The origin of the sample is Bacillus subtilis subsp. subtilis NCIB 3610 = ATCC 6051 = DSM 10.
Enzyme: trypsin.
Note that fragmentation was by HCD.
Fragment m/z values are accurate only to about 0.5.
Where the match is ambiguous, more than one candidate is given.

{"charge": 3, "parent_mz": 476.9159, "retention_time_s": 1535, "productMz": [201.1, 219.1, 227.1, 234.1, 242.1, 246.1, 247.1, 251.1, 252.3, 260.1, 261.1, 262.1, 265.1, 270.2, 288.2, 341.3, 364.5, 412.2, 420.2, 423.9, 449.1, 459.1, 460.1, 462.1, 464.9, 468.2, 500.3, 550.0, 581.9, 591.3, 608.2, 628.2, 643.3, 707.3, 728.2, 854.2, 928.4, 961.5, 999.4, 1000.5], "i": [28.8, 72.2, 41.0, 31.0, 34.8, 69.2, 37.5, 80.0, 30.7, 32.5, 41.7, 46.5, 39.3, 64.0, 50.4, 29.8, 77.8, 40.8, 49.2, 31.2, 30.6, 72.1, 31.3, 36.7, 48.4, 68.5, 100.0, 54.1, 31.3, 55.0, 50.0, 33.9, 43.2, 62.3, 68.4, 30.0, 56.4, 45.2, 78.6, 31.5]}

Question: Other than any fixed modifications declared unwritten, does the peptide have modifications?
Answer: None to report.

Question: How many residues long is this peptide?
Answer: Length: 14 residues.

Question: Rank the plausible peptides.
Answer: AASTVASIHESIDK
Assignment confidence: 99%

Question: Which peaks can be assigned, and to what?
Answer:
mz,ion
500.3,y9 2+
999.4,y9
728.2,y6
928.4,y8
591.3,y5
550.0,y10 2+
420.2,b9 2+
464.9,y8 2+
262.1,y2
412.2,b5-H2O or y7-H2O 2+
462.1,y4
1000.5,y9 13C

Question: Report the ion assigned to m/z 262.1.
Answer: Identity of m/z 262.1: y2 - the last 2 residues (DK), charge 1+.

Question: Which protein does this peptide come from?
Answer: Polyisoprenyl-teichoic acid--peptidoglycan teichoic acid transferase TagU (tagU, Q02115), residues 38 to 51; number of other genes with the same peptide: 1.

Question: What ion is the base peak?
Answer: The peak at m/z 500.3 belongs to y9 2+, i.e. the last 9 residues (ASIHESIDK), charge 2+.